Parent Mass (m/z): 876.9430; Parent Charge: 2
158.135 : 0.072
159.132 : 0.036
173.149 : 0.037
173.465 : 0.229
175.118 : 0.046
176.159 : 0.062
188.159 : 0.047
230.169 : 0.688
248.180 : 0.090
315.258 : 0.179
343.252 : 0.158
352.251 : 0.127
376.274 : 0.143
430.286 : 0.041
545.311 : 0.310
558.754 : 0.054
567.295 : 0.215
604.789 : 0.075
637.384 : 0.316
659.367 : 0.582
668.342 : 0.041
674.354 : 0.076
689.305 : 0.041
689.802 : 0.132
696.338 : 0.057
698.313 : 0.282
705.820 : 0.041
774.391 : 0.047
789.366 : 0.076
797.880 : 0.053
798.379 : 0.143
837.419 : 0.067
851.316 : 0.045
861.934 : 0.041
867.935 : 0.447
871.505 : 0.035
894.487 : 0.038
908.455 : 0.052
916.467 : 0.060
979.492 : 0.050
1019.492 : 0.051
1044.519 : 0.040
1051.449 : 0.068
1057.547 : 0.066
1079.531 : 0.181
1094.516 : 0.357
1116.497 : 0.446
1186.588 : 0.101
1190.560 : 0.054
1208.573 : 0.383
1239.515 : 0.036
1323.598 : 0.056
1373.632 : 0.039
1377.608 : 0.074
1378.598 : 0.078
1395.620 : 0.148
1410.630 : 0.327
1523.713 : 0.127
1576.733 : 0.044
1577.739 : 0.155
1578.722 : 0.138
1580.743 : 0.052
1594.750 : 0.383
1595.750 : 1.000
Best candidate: (+229.16)-ISDEYAADFNK(+229.16), carrying a sodium ion in place of a proton (+21.982 Da) at an undetermined site
Conf.: 90%
Peak annotations: 230.169: intact tag | 315.258: a1+ | 343.252: b1+ | 376.274: y1+ | 430.286: b2+ | 545.311: b3+ | 604.789: y8++ | 637.384: y3+ | 674.354: b4+ | 705.820: y10++ | 774.391: y4+ | 837.419: b5+ | 867.935: precursor-H2O++ | 908.455: b6+ | 916.467: y6+ | 979.492: b7+ | 1079.531: y7+ | 1116.497: b8+ | 1190.560: y8-H2O+ | 1208.573: y8+ | 1323.598: y9+ | 1377.608: b10+ | 1410.630: y10+

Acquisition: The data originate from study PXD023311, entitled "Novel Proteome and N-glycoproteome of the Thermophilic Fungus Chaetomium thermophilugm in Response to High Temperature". Derived from Thermochaetoides thermophila. The sample: strain: CGMCC 3.17990; material: mycelium; medium: CCM medium; time: 3 days growth; temperature: 30, 50 and 55 °C mixed in one TMT set; fraction: 10. Protein digestion was performed with trypsin. Mass spectrometer Q Exactive Plus, fragmentation HCD.